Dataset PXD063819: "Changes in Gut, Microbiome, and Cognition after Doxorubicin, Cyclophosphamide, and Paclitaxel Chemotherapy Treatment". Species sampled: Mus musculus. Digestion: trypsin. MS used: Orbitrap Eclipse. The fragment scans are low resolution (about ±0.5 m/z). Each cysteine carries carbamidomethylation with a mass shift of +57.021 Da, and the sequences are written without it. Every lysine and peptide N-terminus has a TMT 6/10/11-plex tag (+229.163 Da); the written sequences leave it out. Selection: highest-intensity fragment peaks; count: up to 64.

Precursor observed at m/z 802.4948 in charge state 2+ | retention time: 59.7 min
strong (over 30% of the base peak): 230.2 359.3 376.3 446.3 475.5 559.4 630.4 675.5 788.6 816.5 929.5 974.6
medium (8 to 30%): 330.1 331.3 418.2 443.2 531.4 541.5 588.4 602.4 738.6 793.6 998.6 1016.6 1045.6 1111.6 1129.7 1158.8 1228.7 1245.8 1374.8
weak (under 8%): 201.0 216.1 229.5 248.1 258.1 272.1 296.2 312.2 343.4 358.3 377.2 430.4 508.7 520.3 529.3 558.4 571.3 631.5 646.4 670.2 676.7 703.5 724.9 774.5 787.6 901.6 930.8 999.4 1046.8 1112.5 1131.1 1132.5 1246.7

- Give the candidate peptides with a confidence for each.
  {"ESLAWLSLVK": "near certain, 99%"}

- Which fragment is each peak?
  630.4 b(4)
376.3 y(1)
788.6 y(5)
816.5 b(5)
675.5 y(4)
559.4 b(3)
446.3 b(2)
974.6 y(6)
359.3 b(1)
475.5 y(2)
929.5 b(6)
1016.6 b(7)
1045.6 y(7)
588.4 y(3)
531.4 a(3)
1228.7 b(9)
331.3 a(1)
1111.6 b(8)-18
793.6 p-18(2+)
1129.7 b(8)
998.6 b(7)-18
1245.8 y(9)
418.2 a(2)
541.5 b(3)-18
602.4 a(4)
1158.8 y(8)
901.6 a(6)
377.2 y(1) M+1
631.5 b(4) M+1
1246.7 y(9) M+1
676.7 y(4) M+1
358.3 y(1)-18
1046.8 y(7) M+1
1112.5 b(8)-18 M+1

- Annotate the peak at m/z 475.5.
  m/z 475.5 represents y(2), namely the last 2 residues (VK), charge 1+.

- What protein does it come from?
  Deoxyribose-phosphate aldolase (Dera, Q91YP3), residues 264 to 273.

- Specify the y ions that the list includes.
  y1, y2, y3, y4, y5, y6, y7, y8 and y9.

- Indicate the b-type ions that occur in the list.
  b1, b2, b3, b4, b5, b6, b7, b8 and b9.